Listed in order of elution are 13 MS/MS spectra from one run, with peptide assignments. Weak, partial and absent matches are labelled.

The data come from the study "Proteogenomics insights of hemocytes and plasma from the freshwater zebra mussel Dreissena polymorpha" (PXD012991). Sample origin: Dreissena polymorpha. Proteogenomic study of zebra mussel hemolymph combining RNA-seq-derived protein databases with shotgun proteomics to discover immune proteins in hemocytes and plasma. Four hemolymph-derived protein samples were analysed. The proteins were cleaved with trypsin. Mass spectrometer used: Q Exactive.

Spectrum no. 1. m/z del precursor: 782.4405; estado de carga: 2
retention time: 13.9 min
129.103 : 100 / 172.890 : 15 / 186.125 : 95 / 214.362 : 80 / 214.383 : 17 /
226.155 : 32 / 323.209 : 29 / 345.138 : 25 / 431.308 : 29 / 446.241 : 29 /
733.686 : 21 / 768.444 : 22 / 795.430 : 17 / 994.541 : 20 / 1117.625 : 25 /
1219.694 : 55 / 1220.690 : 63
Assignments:
129.10 → y1-H2O
323.21 → int(PKP)
446.24 → y4
768.44 → y7
795.43 → b8
994.54 → y9
1117.63 → b11
1219.69 → y11
1220.69 → y11 isotope
Shortlist: {"SAGKPKPEPPKPAMK via the M+1 peak": 0.90}

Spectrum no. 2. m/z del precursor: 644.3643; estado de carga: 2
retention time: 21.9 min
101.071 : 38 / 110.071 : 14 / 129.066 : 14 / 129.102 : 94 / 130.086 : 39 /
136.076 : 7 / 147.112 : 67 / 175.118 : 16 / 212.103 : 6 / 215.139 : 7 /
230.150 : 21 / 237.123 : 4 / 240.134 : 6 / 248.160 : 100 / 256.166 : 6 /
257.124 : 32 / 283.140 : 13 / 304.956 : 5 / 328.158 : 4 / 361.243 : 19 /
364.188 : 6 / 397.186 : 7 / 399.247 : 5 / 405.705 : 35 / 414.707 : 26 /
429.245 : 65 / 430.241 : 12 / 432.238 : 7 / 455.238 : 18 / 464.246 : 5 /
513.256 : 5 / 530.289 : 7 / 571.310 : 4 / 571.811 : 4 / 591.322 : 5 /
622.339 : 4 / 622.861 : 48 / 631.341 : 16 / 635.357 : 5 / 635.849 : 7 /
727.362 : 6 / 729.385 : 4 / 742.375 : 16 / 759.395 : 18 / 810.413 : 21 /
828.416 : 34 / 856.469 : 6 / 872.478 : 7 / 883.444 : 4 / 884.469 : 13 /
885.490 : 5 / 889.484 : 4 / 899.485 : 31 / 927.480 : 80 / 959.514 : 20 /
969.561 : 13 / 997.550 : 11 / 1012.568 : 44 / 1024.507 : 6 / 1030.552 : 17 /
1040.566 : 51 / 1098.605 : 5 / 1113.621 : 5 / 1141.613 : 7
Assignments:
129.10 → y1-H2O
130.09 → y1-NH3
147.11 → y1
215.14 → int(IT)
230.15 → y2-H2O
248.16 → y2
361.24 → y3
364.19 → b6²⁺
399.25 → b3
405.71 → b7-H2O²⁺
414.71 → b7²⁺
455.24 → b8-H2O²⁺
464.25 → b8²⁺
571.31 → b10²⁺
571.81 → b10²⁺ isotope
635.36 → p-H2O²⁺
635.85 → p-NH3²⁺
727.36 → b6
810.41 → b7-H2O
828.42 → b7
889.48 → y8
899.49 → a8
927.48 → b8
1012.57 → a9
1040.57 → b9
1098.61 → y10-H2O
1113.62 → a10
1141.61 → b10
Shortlist: {"K[+43.0058]ARPC[+57.0215]ATVITK": 0.90}

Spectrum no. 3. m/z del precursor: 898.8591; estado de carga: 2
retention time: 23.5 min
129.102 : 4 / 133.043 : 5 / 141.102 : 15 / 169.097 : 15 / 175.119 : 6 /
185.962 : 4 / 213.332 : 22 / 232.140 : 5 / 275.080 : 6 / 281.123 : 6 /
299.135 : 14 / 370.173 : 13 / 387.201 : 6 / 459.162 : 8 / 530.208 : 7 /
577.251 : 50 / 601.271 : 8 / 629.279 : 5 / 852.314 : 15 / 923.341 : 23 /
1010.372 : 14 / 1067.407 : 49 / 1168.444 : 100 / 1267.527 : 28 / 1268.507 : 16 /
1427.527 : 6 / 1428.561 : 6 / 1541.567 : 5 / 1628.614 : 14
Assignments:
133.04 → immonium C(cam)
141.10 → a2
169.10 → b2
175.12 → y1
232.14 → y2
275.08 → int(NC[+57.0215])
281.12 → int(PSN-H2O)
299.14 → int(PSN)
370.17 → b4
459.16 → int(PSNC[+57.0215])
530.21 → b5
577.25 → y6
629.28 → b6
852.31 → y8
923.34 → y9
1010.37 → y10
1067.41 → y11
1168.44 → y12
1267.53 → y13
1427.53 → y14
1541.57 → y15
1628.61 → y16
Shortlist: {"APSNC[+57.0215]VTGSAC[+57.0215]DGC[+57.0215]GAGR": 0.99}

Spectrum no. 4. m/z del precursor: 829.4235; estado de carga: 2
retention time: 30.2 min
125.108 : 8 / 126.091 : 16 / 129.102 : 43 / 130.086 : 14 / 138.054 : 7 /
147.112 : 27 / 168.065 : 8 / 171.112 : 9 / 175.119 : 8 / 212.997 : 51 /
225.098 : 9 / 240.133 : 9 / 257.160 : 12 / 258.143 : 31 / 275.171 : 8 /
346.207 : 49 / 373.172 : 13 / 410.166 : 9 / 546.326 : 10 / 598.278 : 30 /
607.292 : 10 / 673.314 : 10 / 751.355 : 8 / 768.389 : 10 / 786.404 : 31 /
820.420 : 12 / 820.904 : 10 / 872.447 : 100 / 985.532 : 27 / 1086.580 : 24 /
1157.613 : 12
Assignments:
129.10 → y1-H2O
130.09 → y1-NH3
147.11 → y1
171.11 → b1
240.13 → b2-H2O
257.16 → y2-H2O
258.14 → b2
275.17 → y2
346.21 → y3
373.17 → b3
546.33 → y5
598.28 → b11-H2O²⁺
607.29 → b11²⁺
673.31 → b6
768.39 → b7-H2O
786.40 → b7
820.42 → p-H2O²⁺
820.90 → p-NH3²⁺
872.45 → y8
985.53 → y9
1086.58 → y10
1157.61 → y11
Shortlist: {"[+42.0106]-KSDQATLPDNTVAQK": 0.85}

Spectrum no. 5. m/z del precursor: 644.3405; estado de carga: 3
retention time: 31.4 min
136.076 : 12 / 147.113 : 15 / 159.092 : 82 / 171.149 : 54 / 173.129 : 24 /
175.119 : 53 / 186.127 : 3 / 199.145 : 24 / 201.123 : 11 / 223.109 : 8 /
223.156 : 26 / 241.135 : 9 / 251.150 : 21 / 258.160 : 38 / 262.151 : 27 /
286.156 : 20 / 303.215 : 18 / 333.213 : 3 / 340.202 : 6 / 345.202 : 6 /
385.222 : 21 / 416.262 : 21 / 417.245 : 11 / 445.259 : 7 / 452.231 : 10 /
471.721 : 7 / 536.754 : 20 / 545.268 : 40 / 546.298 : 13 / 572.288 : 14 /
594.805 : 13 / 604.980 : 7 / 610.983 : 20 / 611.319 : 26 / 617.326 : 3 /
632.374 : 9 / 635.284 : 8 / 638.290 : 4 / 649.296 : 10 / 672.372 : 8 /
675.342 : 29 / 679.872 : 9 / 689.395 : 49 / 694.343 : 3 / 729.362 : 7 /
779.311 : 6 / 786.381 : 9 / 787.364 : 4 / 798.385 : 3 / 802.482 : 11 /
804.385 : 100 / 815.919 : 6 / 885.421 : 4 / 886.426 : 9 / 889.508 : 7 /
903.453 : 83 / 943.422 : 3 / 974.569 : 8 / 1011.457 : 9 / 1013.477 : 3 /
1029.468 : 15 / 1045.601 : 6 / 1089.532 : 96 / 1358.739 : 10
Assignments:
136.08 → immonium Y
147.11 → y1
223.16 → a2
251.15 → b2
333.21 → y3
572.29 → b5
679.87 → y13²⁺
885.42 → b8
886.43 → b8 isotope
974.57 → y9
1013.48 → b10
1045.60 → y10
1358.74 → y13
Shortlist: {"HLSYAPSEAGKQNLTSVK via the M+1 peak": 0.70}

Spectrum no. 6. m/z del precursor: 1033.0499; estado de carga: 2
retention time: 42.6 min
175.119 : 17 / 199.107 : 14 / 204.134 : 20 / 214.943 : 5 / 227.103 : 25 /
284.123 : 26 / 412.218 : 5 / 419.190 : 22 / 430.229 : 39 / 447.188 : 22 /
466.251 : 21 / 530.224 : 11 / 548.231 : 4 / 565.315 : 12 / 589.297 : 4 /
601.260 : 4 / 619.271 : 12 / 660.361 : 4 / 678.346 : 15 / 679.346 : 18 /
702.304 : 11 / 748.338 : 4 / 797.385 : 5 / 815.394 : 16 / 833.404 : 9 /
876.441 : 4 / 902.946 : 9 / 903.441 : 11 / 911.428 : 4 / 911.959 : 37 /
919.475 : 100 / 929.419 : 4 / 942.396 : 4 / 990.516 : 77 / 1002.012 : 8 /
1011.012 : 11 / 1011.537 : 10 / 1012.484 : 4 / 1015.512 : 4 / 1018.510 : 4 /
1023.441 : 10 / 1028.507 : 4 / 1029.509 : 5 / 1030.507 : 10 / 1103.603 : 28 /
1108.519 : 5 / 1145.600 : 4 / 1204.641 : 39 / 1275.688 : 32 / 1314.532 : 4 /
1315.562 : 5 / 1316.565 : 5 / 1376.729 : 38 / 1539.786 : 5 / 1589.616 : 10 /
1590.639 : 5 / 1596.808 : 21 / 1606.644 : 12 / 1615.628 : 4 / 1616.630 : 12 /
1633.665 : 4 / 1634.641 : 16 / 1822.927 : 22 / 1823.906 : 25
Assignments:
175.12 → y1
199.11 → int(PE-CO)
227.10 → int(PE)
284.12 → int(PEG)
447.19 → int(PEGY)
466.25 → y4
548.23 → int(PEGYT)
565.32 → y5
619.27 → int(PEGYTA)
902.95 → y17-H2O²⁺
903.44 → y17-NH3²⁺
911.96 → y17²⁺
919.48 → y8
990.52 → y9
1103.60 → y10
1145.60 → b11
1204.64 → y11
1275.69 → y12
1376.73 → y13
1539.79 → y14
1596.81 → y15
1822.93 → y17
Shortlist: {"KIPEGYTATLAPQEVGPHR via the M+1 peak": 0.99}

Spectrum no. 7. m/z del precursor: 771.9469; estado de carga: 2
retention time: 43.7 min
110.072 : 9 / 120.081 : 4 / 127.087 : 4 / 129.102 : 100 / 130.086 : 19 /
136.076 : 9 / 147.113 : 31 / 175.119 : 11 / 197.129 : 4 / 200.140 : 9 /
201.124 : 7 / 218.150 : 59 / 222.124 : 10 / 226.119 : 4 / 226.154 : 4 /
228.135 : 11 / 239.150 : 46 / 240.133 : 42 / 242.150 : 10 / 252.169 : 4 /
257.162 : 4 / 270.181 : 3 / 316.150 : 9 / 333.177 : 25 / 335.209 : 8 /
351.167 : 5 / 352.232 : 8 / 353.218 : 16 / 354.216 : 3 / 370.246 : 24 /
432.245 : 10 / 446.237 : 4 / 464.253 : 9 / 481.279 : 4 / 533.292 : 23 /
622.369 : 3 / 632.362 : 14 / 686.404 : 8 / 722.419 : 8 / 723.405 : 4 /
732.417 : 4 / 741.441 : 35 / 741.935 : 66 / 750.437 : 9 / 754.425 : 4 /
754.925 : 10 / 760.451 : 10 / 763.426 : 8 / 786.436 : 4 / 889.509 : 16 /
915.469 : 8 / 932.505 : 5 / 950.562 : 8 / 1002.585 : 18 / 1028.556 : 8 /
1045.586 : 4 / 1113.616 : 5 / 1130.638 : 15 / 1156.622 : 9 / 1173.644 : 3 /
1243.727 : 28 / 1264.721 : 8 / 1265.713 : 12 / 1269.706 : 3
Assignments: no assignments
Shortlist: no peptide assigned

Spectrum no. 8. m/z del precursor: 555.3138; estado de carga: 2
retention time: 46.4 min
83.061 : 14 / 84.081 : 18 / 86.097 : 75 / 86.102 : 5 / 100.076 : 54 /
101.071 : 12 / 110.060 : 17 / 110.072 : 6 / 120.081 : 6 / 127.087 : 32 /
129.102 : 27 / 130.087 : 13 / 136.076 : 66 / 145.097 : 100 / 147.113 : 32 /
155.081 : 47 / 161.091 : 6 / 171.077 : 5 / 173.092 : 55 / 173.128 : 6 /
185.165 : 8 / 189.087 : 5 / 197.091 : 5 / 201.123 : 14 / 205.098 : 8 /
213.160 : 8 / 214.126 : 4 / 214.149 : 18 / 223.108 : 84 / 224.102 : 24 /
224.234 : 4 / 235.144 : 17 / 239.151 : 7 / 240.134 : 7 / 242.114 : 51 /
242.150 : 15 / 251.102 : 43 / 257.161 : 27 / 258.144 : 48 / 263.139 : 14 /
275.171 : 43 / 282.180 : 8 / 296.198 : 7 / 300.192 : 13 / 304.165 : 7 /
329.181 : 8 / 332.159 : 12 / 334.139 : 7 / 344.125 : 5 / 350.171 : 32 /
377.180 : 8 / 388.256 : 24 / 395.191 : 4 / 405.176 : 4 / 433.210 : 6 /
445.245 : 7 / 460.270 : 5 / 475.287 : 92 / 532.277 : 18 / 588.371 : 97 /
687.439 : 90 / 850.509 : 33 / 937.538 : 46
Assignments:
84.08 → immonium K-NH3
86.10 → immonium L/I
101.07 → immonium Q
129.10 → y1-H2O
130.09 → y1-NH3
136.08 → immonium Y
145.10 → a2
147.11 → y1
155.08 → b2-H2O
161.09 → int(TS-CO)
171.08 → int(TS-H2O)
173.09 → b2
173.13 → int(IS-CO)
185.17 → int(VI-CO)
189.09 → int(TS)
201.12 → int(IS)
213.16 → int(VI)
223.11 → int(SY-CO)
235.14 → int(YV-CO)
242.11 → b3-H2O
242.15 → int(IQ)
251.10 → int(SY)
257.16 → y2-H2O
258.14 → y2-NH3
263.14 → int(YV)
275.17 → y2
282.18 → int(VIS-H2O)
300.19 → int(VIS)
329.18 → int(SIQ)
332.16 → int(SYV-H2O)
350.17 → int(SYV)
388.26 → y3
405.18 → b4-H2O
460.27 → y8-H2O²⁺
475.29 → y4
588.37 → y5
687.44 → y6
850.51 → y7
937.54 → y8
Shortlist: {"ATSYVISIQK": 0.99}

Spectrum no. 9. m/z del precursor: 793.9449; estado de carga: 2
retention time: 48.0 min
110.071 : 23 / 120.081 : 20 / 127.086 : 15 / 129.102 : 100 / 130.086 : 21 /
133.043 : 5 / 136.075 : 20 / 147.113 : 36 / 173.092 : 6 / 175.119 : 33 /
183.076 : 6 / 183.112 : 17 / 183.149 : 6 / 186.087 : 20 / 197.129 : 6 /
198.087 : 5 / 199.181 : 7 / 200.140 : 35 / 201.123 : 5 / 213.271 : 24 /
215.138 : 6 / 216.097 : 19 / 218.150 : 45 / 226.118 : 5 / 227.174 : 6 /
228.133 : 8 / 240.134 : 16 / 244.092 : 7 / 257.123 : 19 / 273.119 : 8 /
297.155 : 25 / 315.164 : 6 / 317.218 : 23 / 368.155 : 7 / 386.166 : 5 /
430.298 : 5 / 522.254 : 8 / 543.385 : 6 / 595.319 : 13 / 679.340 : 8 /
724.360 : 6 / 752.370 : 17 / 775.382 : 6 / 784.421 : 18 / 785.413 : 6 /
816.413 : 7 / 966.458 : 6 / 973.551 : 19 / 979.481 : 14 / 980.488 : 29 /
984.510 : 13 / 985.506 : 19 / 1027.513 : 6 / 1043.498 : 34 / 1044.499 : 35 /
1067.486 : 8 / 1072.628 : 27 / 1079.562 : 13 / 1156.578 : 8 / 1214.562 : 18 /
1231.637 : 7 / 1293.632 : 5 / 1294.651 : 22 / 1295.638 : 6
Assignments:
129.10 → y1-H2O
130.09 → y1-NH3
147.11 → y1
173.09 → a2
183.08 → b2-H2O
200.14 → y2-H2O
201.12 → y2-NH3
218.15 → y2
257.12 → int(AGQ)
317.22 → y3
368.16 → b4-H2O
386.17 → b4
430.30 → y4
522.25 → b10²⁺
543.39 → y5
595.32 → b6-H2O
724.36 → b7-H2O
973.55 → y9
1043.50 → b10
1044.50 → b10 isotope
1072.63 → y10
1156.58 → b11
Shortlist: {"EAGQKVESVDLLVAK via the M+1 peak": 0.99}

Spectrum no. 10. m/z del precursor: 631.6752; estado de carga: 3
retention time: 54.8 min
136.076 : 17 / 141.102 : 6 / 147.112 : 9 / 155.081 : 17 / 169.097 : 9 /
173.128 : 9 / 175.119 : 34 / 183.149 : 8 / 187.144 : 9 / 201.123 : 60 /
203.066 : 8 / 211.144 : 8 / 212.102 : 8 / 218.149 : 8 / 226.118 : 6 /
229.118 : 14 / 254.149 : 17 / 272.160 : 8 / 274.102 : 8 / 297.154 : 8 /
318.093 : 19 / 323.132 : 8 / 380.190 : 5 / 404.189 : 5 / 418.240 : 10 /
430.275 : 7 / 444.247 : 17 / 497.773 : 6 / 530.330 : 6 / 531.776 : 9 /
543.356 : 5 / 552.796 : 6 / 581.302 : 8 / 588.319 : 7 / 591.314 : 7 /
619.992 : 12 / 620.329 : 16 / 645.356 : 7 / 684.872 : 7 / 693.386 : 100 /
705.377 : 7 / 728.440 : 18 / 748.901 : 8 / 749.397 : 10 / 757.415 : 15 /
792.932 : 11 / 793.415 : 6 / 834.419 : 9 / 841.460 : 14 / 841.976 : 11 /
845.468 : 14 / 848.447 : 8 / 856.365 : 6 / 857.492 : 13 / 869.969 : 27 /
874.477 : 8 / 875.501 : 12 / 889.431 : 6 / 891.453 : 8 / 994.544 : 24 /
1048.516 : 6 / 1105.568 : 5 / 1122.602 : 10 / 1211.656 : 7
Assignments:
155.08 → b2
175.12 → y1
212.10 → b3
226.12 → int(GPA)
297.15 → int(PAQ)
380.19 → b5
404.19 → y4
531.78 → y10²⁺
588.32 → y11²⁺
684.87 → y13-NH3²⁺
693.39 → y13²⁺
748.90 → y14-NH3²⁺
749.40 → y14-NH3²⁺ isotope
757.42 → y14²⁺
792.93 → y15²⁺
841.46 → y16²⁺
869.97 → y17²⁺
889.43 → y8-NH3
Shortlist: {"GPGPAQPLLGVGFQR[+14.0157]GGDR": 0.70, "GPGPAQPLLGVGFQRGGD[+14.0157]R": 0.10}
The site of the modification is ambiguous.

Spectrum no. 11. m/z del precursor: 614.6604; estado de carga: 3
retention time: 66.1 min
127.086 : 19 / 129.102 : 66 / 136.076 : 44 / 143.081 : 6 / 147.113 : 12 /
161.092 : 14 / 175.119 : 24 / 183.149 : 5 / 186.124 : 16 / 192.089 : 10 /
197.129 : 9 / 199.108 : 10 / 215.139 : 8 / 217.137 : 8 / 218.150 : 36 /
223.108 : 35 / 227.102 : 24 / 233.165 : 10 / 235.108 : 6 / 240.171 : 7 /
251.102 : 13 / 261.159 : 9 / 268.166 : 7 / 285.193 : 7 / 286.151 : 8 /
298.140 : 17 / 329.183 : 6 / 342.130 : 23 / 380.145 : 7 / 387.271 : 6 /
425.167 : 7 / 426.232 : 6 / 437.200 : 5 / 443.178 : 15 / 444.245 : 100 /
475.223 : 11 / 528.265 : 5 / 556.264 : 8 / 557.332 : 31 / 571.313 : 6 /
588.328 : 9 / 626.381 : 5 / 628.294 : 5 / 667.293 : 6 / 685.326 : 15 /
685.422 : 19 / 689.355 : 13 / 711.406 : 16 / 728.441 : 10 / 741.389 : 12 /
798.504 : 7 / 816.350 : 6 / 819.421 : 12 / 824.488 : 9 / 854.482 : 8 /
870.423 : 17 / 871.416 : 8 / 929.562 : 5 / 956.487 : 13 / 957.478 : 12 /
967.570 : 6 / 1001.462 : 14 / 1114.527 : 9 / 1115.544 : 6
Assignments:
129.10 → y1-H2O
147.11 → y1
186.12 → b2
218.15 → y2
298.14 → int(PEA)
329.18 → y3-H2O
342.13 → int(PED)
426.23 → y4-H2O
443.18 → int(PEDT)
444.25 → y4
475.22 → int(TLEM)
556.26 → int(PEDTL)
557.33 → y5
628.29 → b6
711.41 → y6-NH3
824.49 → y7-NH3
870.42 → b8
1001.46 → b9
Shortlist: {"GKPEDTLEMLK[+43.0058]LPEAK": 0.90}

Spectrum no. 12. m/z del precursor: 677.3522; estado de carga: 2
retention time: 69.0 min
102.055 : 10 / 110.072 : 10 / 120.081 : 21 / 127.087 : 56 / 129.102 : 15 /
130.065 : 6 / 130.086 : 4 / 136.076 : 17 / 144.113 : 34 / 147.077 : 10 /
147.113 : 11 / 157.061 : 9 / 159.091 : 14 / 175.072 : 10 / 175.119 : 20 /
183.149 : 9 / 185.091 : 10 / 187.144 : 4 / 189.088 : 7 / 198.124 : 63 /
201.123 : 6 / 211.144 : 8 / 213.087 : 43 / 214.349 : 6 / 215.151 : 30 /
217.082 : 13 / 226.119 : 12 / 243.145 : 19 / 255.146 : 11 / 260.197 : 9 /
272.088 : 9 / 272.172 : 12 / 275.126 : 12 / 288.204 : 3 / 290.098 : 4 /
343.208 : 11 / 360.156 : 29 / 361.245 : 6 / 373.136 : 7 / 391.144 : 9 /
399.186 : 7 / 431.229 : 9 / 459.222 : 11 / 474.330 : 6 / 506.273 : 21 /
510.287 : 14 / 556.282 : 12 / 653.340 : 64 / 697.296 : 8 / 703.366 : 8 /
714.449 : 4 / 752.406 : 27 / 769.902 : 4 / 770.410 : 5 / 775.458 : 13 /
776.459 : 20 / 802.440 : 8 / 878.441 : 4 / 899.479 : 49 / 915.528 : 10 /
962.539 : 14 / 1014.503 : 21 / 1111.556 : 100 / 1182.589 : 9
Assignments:
129.10 → y1-H2O
130.09 → y1-NH3
147.08 → a2
147.11 → y1
157.06 → b2-H2O
159.09 → immonium W
175.07 → b2
260.20 → y2
272.09 → b3-H2O
290.10 → b3
361.25 → y3
373.14 → b4-H2O
391.14 → b4
474.33 → y4
775.46 → y7
776.46 → y7 isotope
Shortlist: {"SSDTWVSDLTIK via the M+2 peak": 0.90}

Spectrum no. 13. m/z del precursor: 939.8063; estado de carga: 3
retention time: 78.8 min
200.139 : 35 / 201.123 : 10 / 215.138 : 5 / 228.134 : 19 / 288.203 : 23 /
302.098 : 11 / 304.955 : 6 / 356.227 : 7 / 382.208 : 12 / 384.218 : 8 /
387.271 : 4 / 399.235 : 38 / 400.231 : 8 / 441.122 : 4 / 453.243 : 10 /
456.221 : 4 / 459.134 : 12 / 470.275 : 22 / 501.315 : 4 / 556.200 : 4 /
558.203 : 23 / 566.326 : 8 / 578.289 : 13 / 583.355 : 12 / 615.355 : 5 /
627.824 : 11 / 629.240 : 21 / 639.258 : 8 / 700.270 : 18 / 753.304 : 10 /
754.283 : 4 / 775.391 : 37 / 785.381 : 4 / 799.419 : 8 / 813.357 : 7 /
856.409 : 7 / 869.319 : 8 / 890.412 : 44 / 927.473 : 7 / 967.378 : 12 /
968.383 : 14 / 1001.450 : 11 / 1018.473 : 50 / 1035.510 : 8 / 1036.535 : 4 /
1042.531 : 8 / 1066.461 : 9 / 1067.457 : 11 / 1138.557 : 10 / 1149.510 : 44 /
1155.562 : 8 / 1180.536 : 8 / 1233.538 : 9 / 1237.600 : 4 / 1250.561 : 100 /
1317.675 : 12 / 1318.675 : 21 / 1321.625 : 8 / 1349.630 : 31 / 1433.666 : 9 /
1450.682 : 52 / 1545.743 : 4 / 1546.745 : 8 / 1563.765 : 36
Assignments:
200.14 → a2
201.12 → int(TV)
215.14 → int(LT)
228.13 → b2
288.20 → y2
356.23 → int(IK[+43.0058]A)
382.21 → b3-NH3
387.27 → y3
399.24 → b3
453.24 → b4-NH3
470.28 → b4
501.32 → y4
566.33 → b5-NH3
578.29 → b11²⁺
583.36 → b5
615.36 → y5
627.82 → b12²⁺
775.39 → y6
799.42 → b7
890.41 → y7
1001.45 → y8-NH3
1018.47 → y8
1138.56 → b11-NH3
1149.51 → y9
1155.56 → b11
1233.54 → y10-NH3
1237.60 → b12-NH3
1250.56 → y10
1349.63 → y11
1433.67 → y12-NH3
1450.68 → y12
1545.74 → y13-H2O
1546.75 → y13-NH3
1563.77 → y13
Shortlist: {"NIK[+43.0058]ALTDAGNNVLTVTMQDC[+57.0215]NNVIR": 0.90}